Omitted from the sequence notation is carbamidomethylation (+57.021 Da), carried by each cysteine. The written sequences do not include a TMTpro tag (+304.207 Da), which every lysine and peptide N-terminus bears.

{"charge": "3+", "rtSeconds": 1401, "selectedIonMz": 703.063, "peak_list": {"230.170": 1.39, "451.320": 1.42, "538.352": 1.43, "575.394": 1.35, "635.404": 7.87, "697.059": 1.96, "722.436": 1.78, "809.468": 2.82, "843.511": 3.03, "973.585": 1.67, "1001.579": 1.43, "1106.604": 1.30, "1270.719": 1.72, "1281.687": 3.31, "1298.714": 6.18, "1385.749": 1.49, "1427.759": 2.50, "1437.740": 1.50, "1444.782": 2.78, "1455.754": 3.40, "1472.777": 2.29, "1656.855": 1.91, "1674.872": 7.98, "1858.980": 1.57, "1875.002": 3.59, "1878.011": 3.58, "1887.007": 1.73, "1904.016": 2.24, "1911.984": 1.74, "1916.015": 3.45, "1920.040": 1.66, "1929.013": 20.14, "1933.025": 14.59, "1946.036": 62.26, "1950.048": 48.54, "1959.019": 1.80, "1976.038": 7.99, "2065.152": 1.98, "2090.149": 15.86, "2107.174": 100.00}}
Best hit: RRPESAPAESSPSK
Match probability: 90%
Mods: only the fixed ones
Formula: C77[13C]14H153N23[15N]4O29
Monoisotopic mass: 2106.1679 Da
Bond coverage: 7 of 13
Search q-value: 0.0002
Source protein: Son of sevenless homolog 1 (Drosophila) (Sos1, A6H9Q3)
Observed mass: 2106.167 Da
Order not shown by the fragments: R1-E4, S5-A6, P7-E9
Matched peaks:
  2107.174 prec
  635.404 y3
  1298.714 b9
  1455.754 b11-NH3
  1281.687 b9-NH3
  843.511 b4
  809.468 y5
  1444.782 a11
  1472.777 b11
  697.059 prec-H2O+++
  1656.855 b13
  722.436 y4
  1270.719 a9
  973.585 a6
  1385.749 b10
  538.352 y2
  1001.579 b6
  451.320 y1
  1106.604 y8

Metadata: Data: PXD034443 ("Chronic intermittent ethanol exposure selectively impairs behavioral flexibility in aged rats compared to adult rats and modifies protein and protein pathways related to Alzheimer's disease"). Taxonomy: Rattus norvegicus. The proteins had been digested by trypsin. Instrument for these spectra: Q Exactive HF.